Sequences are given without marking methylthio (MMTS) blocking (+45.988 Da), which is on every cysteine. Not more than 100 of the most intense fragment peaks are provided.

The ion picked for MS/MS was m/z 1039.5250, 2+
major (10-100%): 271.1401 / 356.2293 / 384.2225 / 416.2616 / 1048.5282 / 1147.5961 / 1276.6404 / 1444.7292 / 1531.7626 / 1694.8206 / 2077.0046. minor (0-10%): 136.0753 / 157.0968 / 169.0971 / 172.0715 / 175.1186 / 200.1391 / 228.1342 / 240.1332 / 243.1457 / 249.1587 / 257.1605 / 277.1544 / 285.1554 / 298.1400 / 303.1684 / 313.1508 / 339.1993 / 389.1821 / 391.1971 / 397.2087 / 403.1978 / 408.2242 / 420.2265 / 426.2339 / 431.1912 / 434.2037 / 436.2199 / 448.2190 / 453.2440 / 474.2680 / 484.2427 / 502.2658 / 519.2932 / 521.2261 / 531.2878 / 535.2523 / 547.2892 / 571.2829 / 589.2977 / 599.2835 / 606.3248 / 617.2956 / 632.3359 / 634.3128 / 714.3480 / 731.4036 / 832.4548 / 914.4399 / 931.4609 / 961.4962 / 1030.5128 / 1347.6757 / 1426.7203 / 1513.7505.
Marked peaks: 175.1186 y1 +R, 416.2616 y3 +IQ, 531.2878 y4 +N(deam), 632.3359 y5 +T, 731.4036 y6 +V, 832.4548 y7 +T, 961.4962 y8 +E, 1048.5282 y9 +S, 1147.5961 y10 +V, 1276.6404 y11 +E, 1347.6757 y12 +A, 1444.7292 y13 +P, 1531.7626 y14 +S, 1694.8206 y15 +Y, 157.0968 b2 +VG, 271.1401 b3 +N, 384.2225 b4 +I, 547.2892 b5 +Y, 634.3128 b6 +S, 931.4609 b9 +PAE, 1030.5128 b10 +V, 1426.7203 y13-18, 1513.7505 y14-18, 617.2956 b6-17, 714.3480 b7-17, 243.1457 a3, 356.2293 a4, 519.2932 a5, 606.3248 a6, 169.0971 int(PA), 172.0715 int(GN), 200.1391 int(NI-28), 228.1342 int(NI), 249.1587 int(IY-28), 277.1544 int(IY), 285.1554 int(GNI), 298.1400 int(PAE), 391.1971 int(NIY), 397.2087 int(PAEV), 448.2190 int(GNIY), 484.2427 int(PAEVS), 136.0753 imm. Y
Top hit: VGNIYSPAEVSETVTN(deam)IQR, probability 99%
Modifications: deamidation on N16 | Formula: C89H144N24O33 | Theoretical neutral mass: 2077.0328 Da | Matched intensity: 85% | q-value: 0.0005 | Source protein: Vitellogenin (EOD39_12989, A0A662YPP2) | Observed mass: 2077.035 Da | Residues the ladder does not order: V1-G2, I17-Q18

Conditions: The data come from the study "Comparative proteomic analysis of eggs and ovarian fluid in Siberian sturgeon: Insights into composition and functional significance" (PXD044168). The sample was obtained from Acipenser baerii. Comparative proteomic study of eggs and ovarian fluid collected from the same five hormonally stimulated Siberian sturgeon females in the spawning season. The aim was to characterise the protein composition of both materials and identify differentially abundant proteins and their functions. Proteolytic enzyme: trypsin. Acquisition instrument: Orbitrap Exploris 480.